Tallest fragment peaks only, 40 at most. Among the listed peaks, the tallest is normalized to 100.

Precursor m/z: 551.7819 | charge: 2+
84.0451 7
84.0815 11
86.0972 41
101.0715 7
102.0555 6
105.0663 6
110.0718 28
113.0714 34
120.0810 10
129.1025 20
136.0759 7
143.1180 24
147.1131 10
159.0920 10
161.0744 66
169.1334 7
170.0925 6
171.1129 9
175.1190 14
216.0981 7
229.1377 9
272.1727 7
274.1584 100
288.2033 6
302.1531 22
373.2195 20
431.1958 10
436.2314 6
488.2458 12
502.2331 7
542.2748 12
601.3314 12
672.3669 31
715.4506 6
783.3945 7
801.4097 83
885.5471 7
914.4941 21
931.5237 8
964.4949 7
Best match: [Carbamidomethyl]-MLEAIDTPR [0.75]; alternatively M[Carbamidomethyl]LEAIDTPR [0.10]
Precursor neutral mass: 1101.549 Da
Fragment annotation (best match): 175.12 -> y1 +R; 272.17 -> y2 +P; 373.22 -> y3 +T; 488.25 -> y4 +D; 601.33 -> y5 +I; 672.37 -> y6 +A; 801.41 -> y7 +E; 914.49 -> y8 +L; 302.15 -> b2 +[Carbamidomethyl]-ML; 431.20 -> b3 +E; 502.23 -> b4 +A; 783.39 -> y7-H2O; 161.07 -> a1; 274.16 -> a2; 84.05 -> E-H2O immonium; 86.10 -> L/I immonium; 102.06 -> E immonium

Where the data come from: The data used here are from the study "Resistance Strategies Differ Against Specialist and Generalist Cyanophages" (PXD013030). Conditions of this sample: organism: Synechococcus; treatment: cyanophage infection. Protein cleavage by trypsin. Acquisition: HCD on Q Exactive.